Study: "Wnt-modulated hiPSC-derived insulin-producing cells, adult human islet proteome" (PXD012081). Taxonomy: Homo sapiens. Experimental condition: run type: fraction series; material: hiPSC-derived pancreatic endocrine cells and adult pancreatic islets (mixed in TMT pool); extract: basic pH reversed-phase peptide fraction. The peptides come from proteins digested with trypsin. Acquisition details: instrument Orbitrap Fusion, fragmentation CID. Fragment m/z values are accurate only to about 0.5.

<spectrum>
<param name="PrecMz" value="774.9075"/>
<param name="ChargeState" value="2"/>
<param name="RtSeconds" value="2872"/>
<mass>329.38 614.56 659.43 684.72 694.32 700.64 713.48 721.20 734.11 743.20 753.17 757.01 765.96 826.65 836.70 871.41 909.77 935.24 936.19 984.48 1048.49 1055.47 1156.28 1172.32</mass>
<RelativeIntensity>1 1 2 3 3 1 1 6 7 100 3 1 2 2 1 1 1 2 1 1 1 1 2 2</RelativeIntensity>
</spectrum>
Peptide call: [+229.1629]-M[+15.9949]GC[+57.0215]EIVIATPGR
Reliability: good, 90%
Modified residues: a TMT 6/10/11-plex tag on the N-terminus, oxidation on M1 and carbamidomethylation on C3
Elemental formula: C62[13C]4H114N17[15N]O20S2
Precursor error: +0.1 ppm
Backbone bonds with an ion: 0 of 11
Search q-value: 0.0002
Source protein: Probable ATP-dependent RNA helicase DDX23 (DDX23, Q9BUQ8)
Taxon: Homo sapiens
Measured neutral mass: 1547.800 Da
Order not fixed by the main ion series: M1-R12
Assigned peaks: none